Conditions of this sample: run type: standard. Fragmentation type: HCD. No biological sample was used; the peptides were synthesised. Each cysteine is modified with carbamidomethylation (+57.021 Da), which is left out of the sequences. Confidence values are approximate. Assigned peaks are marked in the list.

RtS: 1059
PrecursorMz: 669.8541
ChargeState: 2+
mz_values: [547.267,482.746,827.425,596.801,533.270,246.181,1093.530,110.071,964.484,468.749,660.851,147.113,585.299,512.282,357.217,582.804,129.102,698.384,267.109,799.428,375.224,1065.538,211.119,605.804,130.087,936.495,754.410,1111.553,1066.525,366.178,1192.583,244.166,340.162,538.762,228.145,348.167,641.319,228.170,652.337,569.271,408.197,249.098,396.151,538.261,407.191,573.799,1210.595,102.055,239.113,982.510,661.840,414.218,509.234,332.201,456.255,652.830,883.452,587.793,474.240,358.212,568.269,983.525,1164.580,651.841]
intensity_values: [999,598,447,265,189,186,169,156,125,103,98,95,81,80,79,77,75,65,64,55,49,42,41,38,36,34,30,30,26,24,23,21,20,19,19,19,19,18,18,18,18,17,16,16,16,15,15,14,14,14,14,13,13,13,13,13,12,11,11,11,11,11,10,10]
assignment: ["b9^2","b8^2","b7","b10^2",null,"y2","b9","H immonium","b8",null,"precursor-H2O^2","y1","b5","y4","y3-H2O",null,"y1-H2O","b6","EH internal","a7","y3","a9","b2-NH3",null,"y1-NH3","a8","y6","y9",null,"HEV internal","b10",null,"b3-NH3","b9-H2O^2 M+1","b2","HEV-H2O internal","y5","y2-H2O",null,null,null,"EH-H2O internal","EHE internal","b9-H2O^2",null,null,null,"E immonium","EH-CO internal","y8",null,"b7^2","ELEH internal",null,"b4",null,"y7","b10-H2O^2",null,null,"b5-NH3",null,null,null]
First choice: AREVELEHEVK - 0.99
PTMs: none
Molecular formula: C57H95N17O20
Calculated mass: 1337.6939 Da
Error: -0.2 ppm
Share of listed intensity explained: 87%